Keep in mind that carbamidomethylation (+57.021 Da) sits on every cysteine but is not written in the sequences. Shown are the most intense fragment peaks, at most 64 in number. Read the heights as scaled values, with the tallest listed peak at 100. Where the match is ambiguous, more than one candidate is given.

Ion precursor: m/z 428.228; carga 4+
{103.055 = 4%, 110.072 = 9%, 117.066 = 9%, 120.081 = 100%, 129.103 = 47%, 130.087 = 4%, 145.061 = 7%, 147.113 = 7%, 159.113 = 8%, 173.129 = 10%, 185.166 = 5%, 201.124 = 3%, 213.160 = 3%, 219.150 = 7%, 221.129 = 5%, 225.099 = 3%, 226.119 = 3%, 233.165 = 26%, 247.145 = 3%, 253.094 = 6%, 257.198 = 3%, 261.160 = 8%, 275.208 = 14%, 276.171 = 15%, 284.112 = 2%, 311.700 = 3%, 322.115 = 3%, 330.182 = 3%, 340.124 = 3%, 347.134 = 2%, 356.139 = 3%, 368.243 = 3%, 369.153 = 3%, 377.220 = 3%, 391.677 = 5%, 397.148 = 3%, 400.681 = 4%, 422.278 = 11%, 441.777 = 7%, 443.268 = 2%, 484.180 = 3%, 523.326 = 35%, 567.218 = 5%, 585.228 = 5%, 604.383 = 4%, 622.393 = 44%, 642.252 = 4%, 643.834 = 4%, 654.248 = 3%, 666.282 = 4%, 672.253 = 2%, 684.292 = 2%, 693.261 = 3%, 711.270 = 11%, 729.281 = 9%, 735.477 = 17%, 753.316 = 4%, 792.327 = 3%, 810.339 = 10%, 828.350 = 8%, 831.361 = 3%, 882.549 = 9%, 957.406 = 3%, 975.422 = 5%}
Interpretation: GSDHSTGSVFIVTFKK (99%)
PTMs: none
Calculated mass: 1708.8784 Da
Backbone bonds with an ion: 13 of 15
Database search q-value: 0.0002
Protein: DNA/RNA-binding protein ALBA4 (ALBA4, A0A5K1K8Y8)
Protein positions: 226-241
Protein's organism: Plasmodium falciparum
Order not shown by the fragments: G1-S2, D3-H4
Fragment annotation:
- Imm-F, 120.081
- y1-18, 129.103
- y5, 622.393
- y4, 523.326
- internal-FI-28, 233.165
- y6, 735.477
- internal-FK, 276.171
- y2, 275.208
- y3, 422.278
- b8-18, 711.270
- internal-VT-28, 173.129
- b9-18, 810.339
- y7, 882.549
- b8, 729.281
- Imm-H, 110.072
- a2, 117.066
- internal-FI, 261.160
- b9, 828.350
- y7(2+), 441.777
- y1, 147.113
- b2, 145.061
- internal-VF-28, 219.150
- internal-DH, 253.094
- internal-IV-28, 185.166
- b10, 975.422
- b6-18, 567.218
- b6, 585.228
- y1-17, 130.087
- b7, 642.252
- y5-18, 604.383
- internal-VT, 201.124
- y2-18, 257.198
- y5(2+), 311.700
- internal-SDH, 340.124
- internal-VF, 247.145
- b4, 397.148
- y6(2+), 368.243
- a4, 369.153
- b5, 484.180
- b8-18(2+), 356.139
- internal-HS, 225.099
- internal-IV, 213.160
- b10-18, 957.406
- internal-SDH-18, 322.115
- internal-TFK, 377.220
- b6-18(2+), 284.112

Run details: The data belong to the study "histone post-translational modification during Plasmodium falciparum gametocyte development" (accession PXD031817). In terms of species, the sample is from Plasmodium falciparum 3D7. Sample details: strain: 3D7; material: gametocytes; extract: acid-extracted histones, in-gel digest. Protease: trypsin. What were the spectra measured on? Q Exactive Plus.